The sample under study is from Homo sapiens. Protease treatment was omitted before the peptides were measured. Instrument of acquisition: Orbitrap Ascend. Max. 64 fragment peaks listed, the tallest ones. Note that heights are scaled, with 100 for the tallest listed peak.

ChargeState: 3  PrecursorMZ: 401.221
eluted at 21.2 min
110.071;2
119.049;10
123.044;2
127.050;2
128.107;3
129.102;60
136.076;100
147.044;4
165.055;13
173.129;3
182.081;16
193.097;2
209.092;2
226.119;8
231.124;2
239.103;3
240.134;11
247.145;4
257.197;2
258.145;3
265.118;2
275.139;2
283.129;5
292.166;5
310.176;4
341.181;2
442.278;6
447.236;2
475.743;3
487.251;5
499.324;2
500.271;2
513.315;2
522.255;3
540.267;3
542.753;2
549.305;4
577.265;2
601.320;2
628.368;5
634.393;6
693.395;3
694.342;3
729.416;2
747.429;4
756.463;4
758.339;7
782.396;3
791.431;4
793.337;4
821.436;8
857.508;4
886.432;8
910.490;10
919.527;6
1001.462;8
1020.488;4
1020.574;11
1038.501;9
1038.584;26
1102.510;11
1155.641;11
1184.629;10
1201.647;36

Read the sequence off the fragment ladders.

Precursor record: m/z 401.221 | charge 3+ | neutral mass 1200.641 Da.

The y ladder begins at 19.018 (water plus a proton) and is read from the C-terminus:
y1 182.081: +163.063 = Y
y2 283.129: +101.048 = T
y4 540.267: +257.138 = a gap, perhaps E + K, or R + T
y6 782.396: +242.129 = a gap, perhaps E + L/I, or K + N
y7 910.490: +128.094 = K
y8 1038.584: +128.094 = K
Final y -> MH+: 163.06 = Y

b series, N-terminal residue first, counted from a proton (1.007):
b2 292.166: +291.159 = a gap, perhaps K + Y
b4 549.305: +257.139 = a gap, perhaps E + K, or R + T
b6 791.431: +242.126 = a gap, perhaps E + L/I, or K + N
b7 919.527: +128.096 = K
b8 1020.574: +101.047 = T
Interval from the last b ion to the full peptide (MH+ less H2O): 163.06 = Y

Across the two ladders, b 549.305 to the complement of y 782.396: 129.05 = E
Across the two ladders, b 549.305 to the complement of y 540.267: 113.08 = L/I
Across the two ladders, b 791.431 to the complement of y 540.267: 129.04 = E

So the match is YKKELEKTY, and its mass works out to 1200.639 Da. Telling L from I takes more than these masses.

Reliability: 0.99
Fragment ions: 136.076 (Y immonium), 182.081 (y1), 265.118 (y2-H2O), 275.139 (b2-NH3), 283.129 (y2), 292.166 (b2), 447.236 (y7-NH3++), 499.324 (internal KKEL), 500.271 (internal KELE), 522.255 (y4-H2O), 540.267 (y4), 549.305 (b4), 782.396 (y6), 791.431 (b6), 910.490 (y7), 919.527 (b7), 1020.574 (b8), 1038.584 (y8), 1201.647 (precursor)